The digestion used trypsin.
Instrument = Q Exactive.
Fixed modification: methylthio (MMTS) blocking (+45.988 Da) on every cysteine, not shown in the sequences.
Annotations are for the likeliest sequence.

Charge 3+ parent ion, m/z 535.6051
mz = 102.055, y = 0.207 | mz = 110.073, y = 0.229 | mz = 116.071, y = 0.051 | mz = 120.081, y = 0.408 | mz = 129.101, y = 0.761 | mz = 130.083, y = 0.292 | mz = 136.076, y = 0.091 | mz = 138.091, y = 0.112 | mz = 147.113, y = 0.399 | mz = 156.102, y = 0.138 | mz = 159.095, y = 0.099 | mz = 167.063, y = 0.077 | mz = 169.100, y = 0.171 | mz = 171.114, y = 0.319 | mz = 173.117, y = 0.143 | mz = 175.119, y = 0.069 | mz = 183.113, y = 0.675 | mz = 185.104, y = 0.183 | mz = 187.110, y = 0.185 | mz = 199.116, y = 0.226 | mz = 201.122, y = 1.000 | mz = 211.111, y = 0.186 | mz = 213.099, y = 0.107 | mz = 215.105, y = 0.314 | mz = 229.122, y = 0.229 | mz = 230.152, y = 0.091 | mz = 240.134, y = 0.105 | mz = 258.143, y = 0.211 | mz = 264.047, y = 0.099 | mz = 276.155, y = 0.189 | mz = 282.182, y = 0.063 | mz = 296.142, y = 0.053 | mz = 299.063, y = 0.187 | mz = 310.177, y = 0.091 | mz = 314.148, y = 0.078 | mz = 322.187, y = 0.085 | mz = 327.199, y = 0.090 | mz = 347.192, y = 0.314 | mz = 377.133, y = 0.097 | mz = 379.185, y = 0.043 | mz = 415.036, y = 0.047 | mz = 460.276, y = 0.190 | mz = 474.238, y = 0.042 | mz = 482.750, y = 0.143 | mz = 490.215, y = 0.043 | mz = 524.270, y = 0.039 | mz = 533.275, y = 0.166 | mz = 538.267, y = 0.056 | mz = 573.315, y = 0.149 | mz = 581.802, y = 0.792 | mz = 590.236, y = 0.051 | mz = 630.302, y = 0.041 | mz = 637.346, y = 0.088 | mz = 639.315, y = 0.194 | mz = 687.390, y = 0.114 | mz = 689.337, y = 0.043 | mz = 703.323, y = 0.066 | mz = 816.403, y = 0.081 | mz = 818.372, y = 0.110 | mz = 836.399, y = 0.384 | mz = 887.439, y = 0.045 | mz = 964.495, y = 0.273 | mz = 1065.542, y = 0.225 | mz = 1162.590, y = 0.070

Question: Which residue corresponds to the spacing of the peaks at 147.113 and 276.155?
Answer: The observed gap, 129.042, agrees with the residue mass of glutamate (E), 129.043.

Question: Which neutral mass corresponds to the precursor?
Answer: Applying (m/z − 1.00728) × 3 yields 1603.793 Da.

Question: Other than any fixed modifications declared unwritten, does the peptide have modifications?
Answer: The answer is no.

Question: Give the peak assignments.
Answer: a1 = 102.06, y1-H2O = 129.10, y1 = 147.11, a2 = 201.12, y2-H2O = 258.14, int(CN) = 264.05, y2 = 276.16, b3-H2O = 310.18, y3 = 347.19, int(CNL) = 377.13, y4 = 460.28, y8-NH3^2 = 474.24, y8^2 = 482.75, int(CNLL) = 490.22, y9-H2O^2 = 524.27, y9^2 = 533.28, y10^2 = 581.80, y11^2 = 639.32, int(PTKCNL) = 703.32, y7 = 836.40, y8 = 964.50, y9 = 1065.54, y10 = 1162.59

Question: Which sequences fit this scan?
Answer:
1) EVVDPTKCNLLAEK [high]

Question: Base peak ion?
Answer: The annotation at m/z 201.122 is a2, which stands for the first 2 residues (EV), charge 1+, minus CO.

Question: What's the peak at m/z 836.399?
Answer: mz=836.399; ion=y7; description=the last 7 residues (CNLLAEK), charge 1+

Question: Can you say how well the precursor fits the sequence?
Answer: Calc. m/z 535.6056, error -0.9 ppm.

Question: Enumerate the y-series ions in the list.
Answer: y1, y2, y3, y4, y7, y8, y9, y10 and y11.